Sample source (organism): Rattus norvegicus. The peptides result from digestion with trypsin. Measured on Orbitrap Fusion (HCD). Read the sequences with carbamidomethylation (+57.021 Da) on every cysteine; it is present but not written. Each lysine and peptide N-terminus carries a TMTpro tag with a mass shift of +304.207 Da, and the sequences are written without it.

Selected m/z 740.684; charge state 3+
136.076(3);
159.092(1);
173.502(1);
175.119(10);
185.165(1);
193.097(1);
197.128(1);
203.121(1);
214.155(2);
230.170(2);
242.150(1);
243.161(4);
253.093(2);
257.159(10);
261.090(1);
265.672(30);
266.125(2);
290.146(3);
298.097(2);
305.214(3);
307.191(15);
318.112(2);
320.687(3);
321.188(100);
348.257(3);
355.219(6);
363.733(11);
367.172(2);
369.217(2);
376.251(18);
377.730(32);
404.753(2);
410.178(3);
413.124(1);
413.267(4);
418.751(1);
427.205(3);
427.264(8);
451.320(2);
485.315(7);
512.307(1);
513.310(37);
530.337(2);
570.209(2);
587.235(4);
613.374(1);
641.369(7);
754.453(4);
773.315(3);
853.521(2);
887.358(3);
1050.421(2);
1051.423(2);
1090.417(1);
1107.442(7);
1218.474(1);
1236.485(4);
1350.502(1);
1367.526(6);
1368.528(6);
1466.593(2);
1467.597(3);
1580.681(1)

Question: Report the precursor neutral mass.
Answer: 2219.030 Da, the result of (m/z minus 1.00728) times 3.

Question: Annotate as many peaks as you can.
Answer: 136.076 -> immonium Y, 159.092 -> immonium W, 175.119 -> y1, 214.155 -> internal QL-CO, 242.150 -> internal QL, 253.093 -> internal HD, 257.159 -> b2++, 261.090 -> internal ME, 266.125 -> internal HQ, 290.146 -> y2, 298.097 -> internal CH, 305.214 -> intact tag, 318.112 -> internal MEG, 321.188 -> b3++, 348.257 -> a1, 369.217 -> b4-NH3++, 376.251 -> b1, 377.730 -> b4++, 410.178 -> y3-NH3, 413.124 -> internal CHD, 418.751 -> b5-NH3++, 427.205 -> y3, 427.264 -> b5++, 485.315 -> a2, 513.310 -> b2, 570.209 -> y4-NH3, 587.235 -> y4, 613.374 -> a3, 641.369 -> b3, 754.453 -> b4, 773.315 -> y5, 853.521 -> b5, 887.358 -> y6, 1050.421 -> y7, 1051.423 -> y7 iso1, 1090.417 -> y8-NH3, 1107.442 -> y8, 1218.474 -> y9-H2O, 1236.485 -> y9, 1350.502 -> y10-NH3, 1367.526 -> y10, 1368.528 -> y10 iso1, 1466.593 -> y11, 1467.597 -> y11 iso1

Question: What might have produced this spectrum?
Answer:
1. AHQLVMEGYNWCHDR (99%)

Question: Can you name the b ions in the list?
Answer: b1, b2, b3, b4 and b5.

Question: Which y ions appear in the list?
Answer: y1, y2, y3, y4, y5, y6, y7, y8, y9, y10 and y11.

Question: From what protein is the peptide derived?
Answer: Serine/threonine-protein phosphatase 2A catalytic subunit alpha isoform (Ppp2ca, P63331), residues 240 to 254 (shared; other genes: 2).

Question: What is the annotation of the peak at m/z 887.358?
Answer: The signal at m/z 887.358 is annotated y6: the last 6 residues (NWCHDR), charge 1+.